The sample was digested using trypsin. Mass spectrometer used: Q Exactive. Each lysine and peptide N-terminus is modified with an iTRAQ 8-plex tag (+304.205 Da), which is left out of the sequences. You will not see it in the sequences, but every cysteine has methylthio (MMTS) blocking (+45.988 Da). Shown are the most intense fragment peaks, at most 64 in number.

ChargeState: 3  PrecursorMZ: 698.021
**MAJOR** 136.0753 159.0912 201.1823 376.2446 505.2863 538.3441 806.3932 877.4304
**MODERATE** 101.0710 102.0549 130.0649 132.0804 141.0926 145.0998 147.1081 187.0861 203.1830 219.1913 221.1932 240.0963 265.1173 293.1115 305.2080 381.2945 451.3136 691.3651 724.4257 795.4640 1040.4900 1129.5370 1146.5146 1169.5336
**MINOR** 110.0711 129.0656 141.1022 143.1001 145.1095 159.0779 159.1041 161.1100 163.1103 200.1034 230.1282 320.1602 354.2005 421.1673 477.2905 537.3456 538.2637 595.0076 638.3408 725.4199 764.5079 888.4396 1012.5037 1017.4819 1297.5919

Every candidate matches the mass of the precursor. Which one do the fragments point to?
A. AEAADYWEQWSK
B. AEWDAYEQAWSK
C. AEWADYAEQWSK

Best fit: B

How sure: 99%
Fragment assignments: 101.0710 imm(Q), 102.0549 imm(E), 136.0753 imm(Y), 159.0912 imm(W), 200.1034 int(QA), 265.1173 int(YE-CO), 293.1115 int(YE), 305.2080 intact tag, 354.2005 y3-NH3²⁺, 376.2446 b1, 421.1673 int(YEQ), 451.3136 y1, 477.2905 a2, 505.2863 b2, 538.3441 y2, 691.3651 b3, 724.4257 y3, 795.4640 y4, 806.3932 b4, 877.4304 b5, 1040.4900 b6, 1169.5336 b7, 1297.5919 b8